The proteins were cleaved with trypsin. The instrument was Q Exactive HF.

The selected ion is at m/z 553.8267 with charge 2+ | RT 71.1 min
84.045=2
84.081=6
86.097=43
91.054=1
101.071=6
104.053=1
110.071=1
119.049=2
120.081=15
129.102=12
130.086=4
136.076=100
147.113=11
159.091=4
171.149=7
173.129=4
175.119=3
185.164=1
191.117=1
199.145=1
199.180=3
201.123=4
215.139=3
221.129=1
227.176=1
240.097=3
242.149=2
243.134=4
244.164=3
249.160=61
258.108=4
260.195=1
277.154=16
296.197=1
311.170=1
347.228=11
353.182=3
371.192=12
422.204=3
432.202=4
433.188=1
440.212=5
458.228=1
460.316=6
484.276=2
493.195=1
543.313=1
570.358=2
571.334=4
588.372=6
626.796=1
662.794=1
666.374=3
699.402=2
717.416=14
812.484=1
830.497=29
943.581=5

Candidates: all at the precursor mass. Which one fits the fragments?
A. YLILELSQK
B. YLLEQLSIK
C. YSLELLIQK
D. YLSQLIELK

Answer B: YLLEQLSIK. Ion types: b and y; matched: 5 for A, 9 for B, 2 for C and 5 for D.

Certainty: 99%
Matched peaks: 147.11: y1, 260.20: y2, 347.23: y3, 460.32: y4, 588.37: y5, 717.42: y6, 830.50: y7, 943.58: y8, 277.15: b2, 129.10: y1-H2O, 130.09: y1-NH3, 570.36: y5-H2O, 699.40: y6-H2O, 812.48: y7-H2O, 249.16: a2, 173.13: int. LS-CO, 199.18: int. LL-CO, 201.12: int. LS, 215.14: int. LE-CO, 227.18: int. LL, 240.10: int. EQ-H2O, 242.15: int. QL, 243.13: int. LE, 258.11: int. EQ, 353.18: int. LEQ-H2O, 371.19: int. LEQ, 484.28: int. LLEQ, 84.05: imm. E-H2O, 84.08: imm. K-NH3, 86.10: imm. L/I, 101.07: imm. Q, 136.08: imm. Y